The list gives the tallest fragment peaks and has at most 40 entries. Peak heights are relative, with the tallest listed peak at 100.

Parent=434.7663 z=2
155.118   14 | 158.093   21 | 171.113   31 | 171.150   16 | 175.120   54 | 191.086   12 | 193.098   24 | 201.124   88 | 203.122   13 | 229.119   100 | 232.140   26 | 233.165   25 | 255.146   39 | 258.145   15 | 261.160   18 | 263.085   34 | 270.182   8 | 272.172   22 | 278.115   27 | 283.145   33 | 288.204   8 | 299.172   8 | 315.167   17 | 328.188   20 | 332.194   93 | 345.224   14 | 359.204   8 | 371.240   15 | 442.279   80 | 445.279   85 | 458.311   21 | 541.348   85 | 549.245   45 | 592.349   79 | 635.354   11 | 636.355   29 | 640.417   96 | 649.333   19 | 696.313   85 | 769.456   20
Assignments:
175.120 y1 +R
272.172 y2 +P
371.240 y3 +V
442.279 y4 +A
541.348 y5 +V
640.417 y6 +V
769.456 y7 +E
229.119 b2 +VE
328.188 b3 +V
158.093 y1-NH3
255.146 y2-NH3
201.124 a2
171.113 int. VA
270.182 int. VVA
Proposed sequence: VEVVAVPR
ID confidence: 0.99
PTMs: none | Monoisotopic mass: 867.5178 Da | Precursor error: +0.3 ppm | Backbone bonds with an ion: 7 of 7 | Protein match: CNNM transmembrane domain-containing protein (THAPSDRAFT_23908, B8C7Q7) | Measured neutral mass: 867.518 Da | Order not shown by the fragments: none

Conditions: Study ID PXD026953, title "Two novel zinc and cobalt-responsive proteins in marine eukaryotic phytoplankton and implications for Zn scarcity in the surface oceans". Recorded for this sample: organism: Thalassiosira pseudonana; strain: CCMP1335; material: whole cells; treatment: cobalt added (no zinc); time: log phase; medium: EDTA-buffered trace metal seawater medium. Peptides were produced with trypsin as the protease. Measured on Q Exactive.